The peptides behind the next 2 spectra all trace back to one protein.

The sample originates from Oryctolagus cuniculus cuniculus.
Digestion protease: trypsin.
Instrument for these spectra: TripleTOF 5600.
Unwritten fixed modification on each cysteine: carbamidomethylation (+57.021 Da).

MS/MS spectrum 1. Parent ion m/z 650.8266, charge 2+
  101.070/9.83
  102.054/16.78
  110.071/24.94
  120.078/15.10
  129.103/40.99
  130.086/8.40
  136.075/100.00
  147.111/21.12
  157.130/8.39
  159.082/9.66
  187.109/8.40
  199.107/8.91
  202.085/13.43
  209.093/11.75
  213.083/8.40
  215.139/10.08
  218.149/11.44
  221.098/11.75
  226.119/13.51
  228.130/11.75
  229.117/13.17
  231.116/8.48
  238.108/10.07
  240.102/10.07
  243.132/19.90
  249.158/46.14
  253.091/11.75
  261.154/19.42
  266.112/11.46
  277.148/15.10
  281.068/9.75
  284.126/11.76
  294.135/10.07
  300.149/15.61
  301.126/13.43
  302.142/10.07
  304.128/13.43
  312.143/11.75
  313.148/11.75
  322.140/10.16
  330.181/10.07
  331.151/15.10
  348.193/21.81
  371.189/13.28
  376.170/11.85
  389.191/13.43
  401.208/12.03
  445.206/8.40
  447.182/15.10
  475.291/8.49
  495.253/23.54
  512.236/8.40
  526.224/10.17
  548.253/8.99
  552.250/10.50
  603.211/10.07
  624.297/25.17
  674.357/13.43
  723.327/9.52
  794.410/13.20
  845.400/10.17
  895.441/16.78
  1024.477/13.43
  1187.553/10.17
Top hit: LYETAVEFSNK
Reliability: confident
Peaks accounted for:
  101.070/9.83 ?
  102.054/16.78 immonium E
  110.071/24.94 ?
  120.078/15.10 immonium F
  129.103/40.99 y1-H2O
  130.086/8.40 y1-NH3
  136.075/100.00 immonium Y
  147.111/21.12 y1
  157.130/8.39 ?
  159.082/9.66 ?
  187.109/8.40 ?
  199.107/8.91 ?
  202.085/13.43 ?
  209.093/11.75 ?
  213.083/8.40 ?
  215.139/10.08 ?
  218.149/11.44 ?
  221.098/11.75 ?
  226.119/13.51 ?
  228.130/11.75 ?
  229.117/13.17 ?
  231.116/8.48 ?
  238.108/10.07 ?
  240.102/10.07 ?
  243.132/19.90 ?
  249.158/46.14 a2
  253.091/11.75 ?
  261.154/19.42 y2
  266.112/11.46 ?
  277.148/15.10 b2
  281.068/9.75 ?
  284.126/11.76 ?
  294.135/10.07 ?
  300.149/15.61 ?
  301.126/13.43 ?
  302.142/10.07 ?
  304.128/13.43 ?
  312.143/11.75 ?
  313.148/11.75 ?
  322.140/10.16 ?
  330.181/10.07 y3-H2O
  331.151/15.10 ?
  348.193/21.81 y3
  371.189/13.28 ?
  376.170/11.85 ?
  389.191/13.43 y7-NH3 2+
  401.208/12.03 ?
  445.206/8.40 ?
  447.182/15.10 ?
  475.291/8.49 ?
  495.253/23.54 y4
  512.236/8.40 ?
  526.224/10.17 ?
  548.253/8.99 ?
  552.250/10.50 ?
  603.211/10.07 ?
  624.297/25.17 y5
  674.357/13.43 ?
  723.327/9.52 ?
  794.410/13.20 y7
  845.400/10.17 ?
  895.441/16.78 y8
  1024.477/13.43 y9
  1187.553/10.17 y10

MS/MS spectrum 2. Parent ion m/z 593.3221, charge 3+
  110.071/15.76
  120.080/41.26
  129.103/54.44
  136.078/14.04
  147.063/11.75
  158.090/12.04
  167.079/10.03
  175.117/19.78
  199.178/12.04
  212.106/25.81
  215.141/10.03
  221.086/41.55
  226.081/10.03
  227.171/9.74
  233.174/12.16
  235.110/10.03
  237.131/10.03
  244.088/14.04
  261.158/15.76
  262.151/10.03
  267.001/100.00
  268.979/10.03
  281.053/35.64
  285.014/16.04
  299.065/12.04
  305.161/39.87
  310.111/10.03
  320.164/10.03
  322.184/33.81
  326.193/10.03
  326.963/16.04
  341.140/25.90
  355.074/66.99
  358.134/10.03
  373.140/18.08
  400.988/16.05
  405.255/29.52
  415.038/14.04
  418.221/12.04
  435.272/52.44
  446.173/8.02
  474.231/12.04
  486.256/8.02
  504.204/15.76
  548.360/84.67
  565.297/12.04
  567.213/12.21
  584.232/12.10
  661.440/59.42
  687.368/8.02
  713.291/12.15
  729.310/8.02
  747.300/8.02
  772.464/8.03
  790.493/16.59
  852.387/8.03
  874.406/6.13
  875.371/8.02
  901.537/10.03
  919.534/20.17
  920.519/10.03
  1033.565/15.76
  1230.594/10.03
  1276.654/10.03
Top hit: LKYPNENEEILLFR
Reliability: confident
Peaks accounted for:
  110.071/15.76 ?
  120.080/41.26 immonium F
  129.103/54.44 ?
  136.078/14.04 immonium Y
  147.063/11.75 ?
  158.090/12.04 y1-NH3
  167.079/10.03 ?
  175.117/19.78 y1
  199.178/12.04 ?
  212.106/25.81 ?
  215.141/10.03 ?
  221.086/41.55 ?
  226.081/10.03 ?
  227.171/9.74 ?
  233.174/12.16 ?
  235.110/10.03 ?
  237.131/10.03 ?
  244.088/14.04 ?
  261.158/15.76 ?
  262.151/10.03 ?
  267.001/100.00 ?
  268.979/10.03 ?
  281.053/35.64 ?
  285.014/16.04 ?
  299.065/12.04 ?
  305.161/39.87 y2-NH3
  310.111/10.03 ?
  320.164/10.03 ?
  322.184/33.81 y2
  326.193/10.03 ?
  326.963/16.04 ?
  341.140/25.90 ?
  355.074/66.99 ?
  358.134/10.03 int. NEN
  373.140/18.08 ?
  400.988/16.05 ?
  405.255/29.52 b3
  415.038/14.04 ?
  418.221/12.04 ?
  435.272/52.44 y3
  446.173/8.02 ?
  474.231/12.04 ?
  486.256/8.02 ?
  504.204/15.76 ?
  548.360/84.67 y4
  565.297/12.04 ?
  567.213/12.21 ?
  584.232/12.10 int. PNENE
  661.440/59.42 y5
  687.368/8.02 y11 2+
  713.291/12.15 ?
  729.310/8.02 ?
  747.300/8.02 ?
  772.464/8.03 y6-H2O
  790.493/16.59 y6
  852.387/8.03 ?
  874.406/6.13 ?
  875.371/8.02 ?
  901.537/10.03 ?
  919.534/20.17 y7
  920.519/10.03 ?
  1033.565/15.76 y8
  1230.594/10.03 b10
  1276.654/10.03 y10

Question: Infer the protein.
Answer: Dynein axonemal heavy chain 7 (DNAH7, G1SRN0).